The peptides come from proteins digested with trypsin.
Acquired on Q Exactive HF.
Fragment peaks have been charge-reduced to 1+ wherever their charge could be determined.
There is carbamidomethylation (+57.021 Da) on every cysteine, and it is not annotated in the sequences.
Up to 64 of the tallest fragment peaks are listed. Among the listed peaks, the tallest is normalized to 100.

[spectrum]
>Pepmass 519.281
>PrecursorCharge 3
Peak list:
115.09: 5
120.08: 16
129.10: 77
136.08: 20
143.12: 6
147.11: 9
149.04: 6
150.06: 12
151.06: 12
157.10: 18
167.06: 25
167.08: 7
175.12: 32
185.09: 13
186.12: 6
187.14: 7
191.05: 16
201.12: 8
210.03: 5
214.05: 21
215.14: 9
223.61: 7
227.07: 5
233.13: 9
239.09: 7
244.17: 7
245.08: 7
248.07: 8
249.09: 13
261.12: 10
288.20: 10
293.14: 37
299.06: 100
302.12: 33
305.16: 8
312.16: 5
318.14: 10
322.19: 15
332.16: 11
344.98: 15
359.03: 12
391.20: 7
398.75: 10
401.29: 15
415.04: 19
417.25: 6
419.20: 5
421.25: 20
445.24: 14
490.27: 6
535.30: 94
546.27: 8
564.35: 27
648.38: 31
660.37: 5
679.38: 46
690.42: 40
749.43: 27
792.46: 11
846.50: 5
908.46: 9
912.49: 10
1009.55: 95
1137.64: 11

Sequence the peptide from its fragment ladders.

The precursor, m/z 519.281 with charge state 3+, has neutral mass 1554.821 Da.

y ladder, starting at 19.018 for water plus a proton, read from the C-terminus:
y1 175.12: +156.10 = R
y2 322.19: +147.07 = F
y3 421.25: +99.06 = V
y4 535.30: +114.05 = N
y5 648.38: +113.08 = L/I
y6 749.43: +101.05 = T
y7 912.49: +163.06 = Y
y8 1009.55: +97.06 = P
y9 1137.64: +128.09 = K
MH+ exceeds the last y ion by 418.19, corresponding to a gap, left open

b series read N-terminus first; origin at a proton (1.007):
b2 249.09: +248.08 = a mass that would fit M(+15.99) + T
b4 419.20: +170.11 = a mass that would fit A + V, or G + L/I
b? 908.46: +489.26 = a gap, left open

The steps fix {248.08}{170.11}KPYTLNVFR, where a mass stands for residues that they leave open. L is written for L/I.

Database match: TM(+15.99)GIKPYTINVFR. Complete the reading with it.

TM(+15.99) weighs 248.083, for the gap of 248.08.
GI weighs 170.106, for the gap of 170.11.
Its calculated mass is 1554.823 Da, and the precursor gives 1554.821.

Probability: 0.99
Matched peaks: 175.12 = y1, 322.19 = y2, 421.25 = y3, 535.30 = y4, 648.38 = y5, 749.43 = y6, 912.49 = y7, 1009.55 = y8, 1137.64 = y9, 249.09 = b2, 419.20 = b4, 908.46 = b8, 305.16 = y2-NH3, 185.09 = b2-CH4SO, 391.20 = a4, 490.27 = int(KPYT), 120.08 = immonium F, 136.08 = immonium Y